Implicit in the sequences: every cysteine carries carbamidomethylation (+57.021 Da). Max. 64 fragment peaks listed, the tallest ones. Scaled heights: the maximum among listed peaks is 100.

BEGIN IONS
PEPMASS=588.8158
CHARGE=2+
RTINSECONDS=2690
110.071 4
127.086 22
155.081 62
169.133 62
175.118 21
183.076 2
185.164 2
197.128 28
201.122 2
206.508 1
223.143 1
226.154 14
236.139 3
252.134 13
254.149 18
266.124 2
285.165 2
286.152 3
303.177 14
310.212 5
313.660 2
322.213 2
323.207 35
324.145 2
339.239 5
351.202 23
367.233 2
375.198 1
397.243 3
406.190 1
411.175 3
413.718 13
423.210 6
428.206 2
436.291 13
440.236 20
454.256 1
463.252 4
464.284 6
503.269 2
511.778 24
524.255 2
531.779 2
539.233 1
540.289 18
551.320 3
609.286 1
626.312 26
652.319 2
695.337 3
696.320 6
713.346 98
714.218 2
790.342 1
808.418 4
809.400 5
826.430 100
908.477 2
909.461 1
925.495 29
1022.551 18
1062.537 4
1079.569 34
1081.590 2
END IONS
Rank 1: PGPVLSWHQR (almost certain)
Mods: none
Elemental formula: C54H81N17O13
Monoisotopic mass: 1175.6200 Da
Bonds covered: 9 of 9
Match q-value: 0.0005
From protein: Receptor-like cytoplasmic kinase 1 (CARK1, Q9LUT0)
Protein positions: 164-173
Measured neutral mass: 1175.617 Da
Cleavage: one end was not made by the enzyme
Assigned peaks:
* 110.071 = Imm-H
* 127.086 = a2
* 155.081 = b2
* 169.133 = int(PV-CO)
* 175.118 = y1
* 197.128 = int(PV)
* 201.122 = int(LS)
* 252.134 = b3
* 254.149 = int(GPV)
* 266.124 = int(HQ)
* 285.165 = y2-H2O
* 286.152 = y2-NH3
* 303.177 = y2
* 310.212 = int(PVL)
* 323.207 = a4
* 324.145 = int(WH)
* 351.202 = b4
* 367.233 = int(GPVL)
* 397.243 = int(PVLS)
* 411.175 = int(SWH)
* 413.718 = y6^2
* 423.210 = y3-NH3
* 436.291 = a5
* 440.236 = y3
* 463.252 = y7^2
* 464.284 = b5
* 503.269 = y8-NH3^2
* 511.778 = y8^2
* 531.779 = y9-NH3^2
* 539.233 = int(SWHQ)
* 540.289 = y9^2
* 551.320 = b6
* 609.286 = y4-NH3
* 626.312 = y4
* 695.337 = y5-H2O
* 696.320 = y5-NH3
* 713.346 = y5
* 808.418 = y6-H2O
* 809.400 = y6-NH3
* 826.430 = y6
* 908.477 = y7-NH3
* 925.495 = y7
* 1022.551 = y8
* 1062.537 = y9-NH3
* 1079.569 = y9

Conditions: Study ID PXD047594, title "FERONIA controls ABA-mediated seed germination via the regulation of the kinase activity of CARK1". The sample is from Arabidopsis thaliana. Recorded for this sample: material: immunoprecipitated protein; extract: immunoprecipitation, tryptic digest. The enzyme used for digestion was trypsin. The instrument in this experiment was Q Exactive HF; ions were fragmented by HCD.